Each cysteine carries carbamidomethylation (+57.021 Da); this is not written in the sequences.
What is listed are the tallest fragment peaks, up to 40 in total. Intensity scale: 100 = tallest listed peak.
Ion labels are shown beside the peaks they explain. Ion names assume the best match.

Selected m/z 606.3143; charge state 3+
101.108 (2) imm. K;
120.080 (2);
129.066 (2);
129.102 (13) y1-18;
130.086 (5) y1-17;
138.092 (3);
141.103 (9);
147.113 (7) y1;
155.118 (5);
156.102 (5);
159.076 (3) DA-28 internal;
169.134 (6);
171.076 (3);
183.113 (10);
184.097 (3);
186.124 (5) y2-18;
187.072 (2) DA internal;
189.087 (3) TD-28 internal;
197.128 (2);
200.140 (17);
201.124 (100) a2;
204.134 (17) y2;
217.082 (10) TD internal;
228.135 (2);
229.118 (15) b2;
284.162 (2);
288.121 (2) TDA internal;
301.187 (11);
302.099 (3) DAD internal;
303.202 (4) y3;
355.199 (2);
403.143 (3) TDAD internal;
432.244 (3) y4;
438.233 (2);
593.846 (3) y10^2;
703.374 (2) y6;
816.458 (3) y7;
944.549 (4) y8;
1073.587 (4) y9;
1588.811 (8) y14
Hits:
1. DLTDADLEKLRDEVGK: 0.99
Elemental formula: C76H129N21O30 | Precursor mass error: -0.2 ppm | Source protein: Small ribosomal subunit protein uS13 (rpsM, Q0K642) | Observed mass: 1815.921 Da | Order not shown by the fragments: D1-L2, T3-D6, R11-D12

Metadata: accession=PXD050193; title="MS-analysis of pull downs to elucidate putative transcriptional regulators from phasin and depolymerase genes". Biological source: Cupriavidus necator H16. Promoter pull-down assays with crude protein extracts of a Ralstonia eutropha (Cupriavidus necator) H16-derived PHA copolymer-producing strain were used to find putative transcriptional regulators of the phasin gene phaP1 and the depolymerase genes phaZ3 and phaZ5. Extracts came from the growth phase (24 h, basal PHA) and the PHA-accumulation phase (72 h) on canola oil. Conditions of this sample: strain: Re2058/pCB113 (derived from H16); material: promoter pull-down eluate from crude protein extract; medium: mineral salts medium with canola oil and urea; treatment: promoter DNA pull-down. The peptides result from digestion with trypsin. The instrument used was Q Exactive HF. Fragment peaks have been charge-reduced to 1+ wherever their charge could be determined.